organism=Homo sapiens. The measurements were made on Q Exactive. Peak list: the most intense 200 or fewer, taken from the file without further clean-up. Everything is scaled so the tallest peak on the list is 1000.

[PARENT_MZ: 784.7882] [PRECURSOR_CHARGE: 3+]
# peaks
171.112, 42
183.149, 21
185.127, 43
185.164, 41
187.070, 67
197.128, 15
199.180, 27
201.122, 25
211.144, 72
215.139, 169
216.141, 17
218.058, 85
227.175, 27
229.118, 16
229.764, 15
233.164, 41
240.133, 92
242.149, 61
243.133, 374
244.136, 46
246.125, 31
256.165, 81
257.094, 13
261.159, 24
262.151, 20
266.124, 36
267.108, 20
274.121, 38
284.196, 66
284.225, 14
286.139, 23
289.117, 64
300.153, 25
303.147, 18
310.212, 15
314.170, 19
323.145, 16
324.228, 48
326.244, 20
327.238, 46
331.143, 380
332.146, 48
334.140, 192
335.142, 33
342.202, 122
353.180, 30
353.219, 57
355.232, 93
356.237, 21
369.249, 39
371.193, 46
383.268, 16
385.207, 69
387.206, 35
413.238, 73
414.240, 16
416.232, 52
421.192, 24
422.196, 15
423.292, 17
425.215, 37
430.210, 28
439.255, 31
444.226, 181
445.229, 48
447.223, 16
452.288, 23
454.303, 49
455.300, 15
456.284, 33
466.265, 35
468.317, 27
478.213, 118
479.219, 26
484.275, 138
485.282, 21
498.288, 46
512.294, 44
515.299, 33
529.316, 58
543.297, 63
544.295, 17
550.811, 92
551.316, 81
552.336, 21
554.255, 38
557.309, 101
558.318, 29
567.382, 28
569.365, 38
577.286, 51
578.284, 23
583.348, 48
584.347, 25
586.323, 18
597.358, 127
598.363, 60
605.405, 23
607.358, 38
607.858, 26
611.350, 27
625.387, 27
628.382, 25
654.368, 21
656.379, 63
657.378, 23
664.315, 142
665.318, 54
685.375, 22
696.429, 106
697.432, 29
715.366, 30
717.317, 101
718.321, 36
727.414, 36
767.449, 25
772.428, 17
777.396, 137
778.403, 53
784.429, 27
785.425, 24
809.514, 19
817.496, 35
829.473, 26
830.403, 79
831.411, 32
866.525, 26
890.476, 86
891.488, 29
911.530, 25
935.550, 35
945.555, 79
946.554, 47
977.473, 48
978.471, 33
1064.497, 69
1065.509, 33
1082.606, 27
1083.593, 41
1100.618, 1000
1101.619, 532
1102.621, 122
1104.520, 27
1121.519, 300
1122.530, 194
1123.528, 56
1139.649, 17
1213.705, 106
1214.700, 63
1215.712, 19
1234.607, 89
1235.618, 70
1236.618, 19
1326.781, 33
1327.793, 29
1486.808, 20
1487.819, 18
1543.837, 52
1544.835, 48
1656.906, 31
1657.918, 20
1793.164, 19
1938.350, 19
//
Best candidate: LEVAALVLGC(cam)LIPLILSVGHQH, 0.99
Mods: carbamidomethylation on C10
Calculated mass: 2351.3399 Da
Mass error: +1.2 ppm
Share of listed intensity explained: 64%
Cleavages seen: 17 of 21
Protein: Zinc transporter ZIP9 (SLC39A9, Q9NUM3)
Position in protein: 286-307
Neutral mass: 2351.343 Da
Stretches of unproven order: L1-E2, P13-L14, H20-H22
Fragment assignments:
int. VA	171.112
int. IP-CO	183.149
int. AL	185.127
int. LI-CO	199.180
int. LS	201.122
int. IP	211.144
a2	215.139
a2 M+1	216.141
int. GC(cam)	218.058
int. LI	227.175
int. EV	229.118
int. VAA	242.149
b2	243.133
b2 M+1	244.136
int. C(cam)L-CO	246.125
int. AAL	256.165
y2-H2O	266.124
y2-NH3	267.108
int. C(cam)L	274.121
int. ALV	284.196
int. EVA	300.153
int. GHQ	323.145
int. LIP	324.228
int. LVL	326.244
int. LGC(cam)	331.143
int. LGC(cam) M+1	332.146
b3	342.202
int. VAAL	355.232
int. VAAL M+1	356.237
int. EVAA	371.193
int. LVLG	383.268
int. C(cam)LI	387.206
b4	413.238
b4 M+1	414.240
y3	421.192
y3 M+1	422.196
int. VLGC(cam)	430.210
int. LGC(cam)L	444.226
int. LGC(cam)L M+1	445.229
a5	456.284
b5-H2O	466.265
y4	478.213
y4 M+1	479.219
b5	484.275
b5 M+1	485.282
y10^2	550.811
y10^2 M+1	551.316
a6	569.365
y5	577.286
y5 M+1	578.284
b6	597.358
b6 M+1	598.363
y11^2	607.358
y11^2 M+1	607.858
y6	664.315
y6 M+1	665.318
b7	696.429
b7 M+1	697.432
y14^2	772.428
y7	777.396
y7 M+1	778.403
b8	809.514
b9	866.525
y8	890.476
y8 M+1	891.488
y10-H2O	1082.606
y10-NH3	1083.593
y10	1100.618
y10 M+1	1101.619
y10 M+2	1102.621
b11	1139.649
y11	1213.705
y11 M+1	1214.700
y11 M+2	1215.712
y12	1326.781
y12 M+1	1327.793
y13	1486.808
y13 M+1	1487.819
y14	1543.837
y14 M+1	1544.835
y15	1656.906
y15 M+1	1657.918